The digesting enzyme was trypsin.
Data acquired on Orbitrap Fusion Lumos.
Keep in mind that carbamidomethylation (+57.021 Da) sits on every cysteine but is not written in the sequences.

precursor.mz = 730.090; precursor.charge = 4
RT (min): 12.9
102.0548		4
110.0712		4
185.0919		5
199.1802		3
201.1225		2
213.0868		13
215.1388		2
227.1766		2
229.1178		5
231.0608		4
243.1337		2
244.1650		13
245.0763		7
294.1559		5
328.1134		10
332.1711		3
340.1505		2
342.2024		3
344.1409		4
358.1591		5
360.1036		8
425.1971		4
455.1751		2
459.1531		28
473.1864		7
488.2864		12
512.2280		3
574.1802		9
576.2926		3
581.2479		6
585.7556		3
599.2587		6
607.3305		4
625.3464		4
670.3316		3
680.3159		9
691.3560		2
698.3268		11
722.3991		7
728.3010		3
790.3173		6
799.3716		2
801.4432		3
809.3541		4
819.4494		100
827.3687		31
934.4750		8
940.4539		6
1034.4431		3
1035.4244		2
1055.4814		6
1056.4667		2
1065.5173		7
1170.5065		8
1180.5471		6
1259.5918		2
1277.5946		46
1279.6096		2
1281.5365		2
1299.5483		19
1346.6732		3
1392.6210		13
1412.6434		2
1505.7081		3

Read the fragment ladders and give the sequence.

At charge 4+, a precursor m/z of 730.090 gives a neutral mass of 2916.331 Da.

y ladder as read from the C-terminus, with water plus a proton (19.018) as the base:
y2 244.1650: +225.1472 = a gap, perhaps K + P
y4 488.2864: +244.1214 = a gap, perhaps F + P, or L/I + M
y5 625.3464: +137.0600 = H
y6 722.3991: +97.0527 = P
y7 819.4494: +97.0503 = P
y8 934.4750: +115.0256 = D
y9 1065.5173: +131.0423 = M
y10 1180.5471: +115.0298 = D
y11 1277.5946: +97.0475 = P
y12 1392.6210: +115.0264 = D
y13 1505.7081: +113.0871 = L/I
Interval from the last y ion to the full peptide (MH+): 1411.63 = an unread stretch

From the N-terminus, the b series, with one proton (1.007) as its origin:
b? 294.1559: +293.1486 = a gap, perhaps H + R
b? 425.1971: +131.0412 = M
b? 512.2280: +87.0309 = S
b? 599.2587: +87.0307 = S
b? 698.3268: +99.0681 = V
b? 827.3687: +129.0419 = E
b? 940.4539: +113.0852 = L/I
b? 1055.4814: +115.0275 = D
b? 1170.5065: +115.0251 = D
b? 1299.5483: +129.0418 = E
b? 1412.6434: +113.0951 = L/I

Combined: <gap 293.1486>MSSVELDDELLDPDMDPPH<gap 244.1214><gap 225.1472>. These steps give only the mass of each gap. I and L are not distinguished.

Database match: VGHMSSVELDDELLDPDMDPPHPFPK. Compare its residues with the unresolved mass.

293.1486 = VGH (calculated 293.149)
244.1214 = PF (calculated 244.121)
225.1472 = PK (calculated 225.148)
Total: 2916.331 Da calculated, 2916.331 Da from the precursor.

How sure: secure, 99%
Annotated peaks: 102.0548 -> immonium E | 110.0712 -> immonium H | 185.0919 -> DP-CO internal | 199.1802 -> LL-CO internal | 201.1225 -> VE-CO internal | 213.0868 -> DP internal | 215.1388 -> EL-CO internal | 227.1766 -> LL internal | 229.1178 -> VE internal | 231.0608 -> DD internal | 243.1337 -> EL internal | 244.1650 -> y2 | 245.0763 -> DE internal | 294.1559 -> b3 | 328.1134 -> DPD internal | 332.1711 -> PPH internal | 340.1505 -> ELD-H2O internal | 342.2024 -> VEL internal | 358.1591 -> ELD internal | 360.1036 -> DDE internal | 425.1971 -> b4 | 459.1531 -> DPDM internal | 473.1864 -> ELDD internal | 488.2864 -> y4 | 512.2280 -> b5 | 576.2926 -> PPHPF internal | 581.2479 -> b6-H2O | 585.7556 -> b11^2 | 599.2587 -> b6 | 625.3464 -> y5 | 670.3316 -> a7 | 680.3159 -> b7-H2O | 698.3268 -> b7 | 722.3991 -> y6 | 799.3716 -> a8 | 809.3541 -> b8-H2O | 819.4494 -> y7 | 827.3687 -> b8 | 934.4750 -> y8 | 940.4539 -> b9 | 1055.4814 -> b10 | 1065.5173 -> y9 | 1170.5065 -> b11 | 1180.5471 -> y10 | 1259.5918 -> y11-H2O | 1277.5946 -> y11 | 1281.5365 -> b12-H2O | 1299.5483 -> b12 | 1392.6210 -> y12 | 1412.6434 -> b13 | 1505.7081 -> y13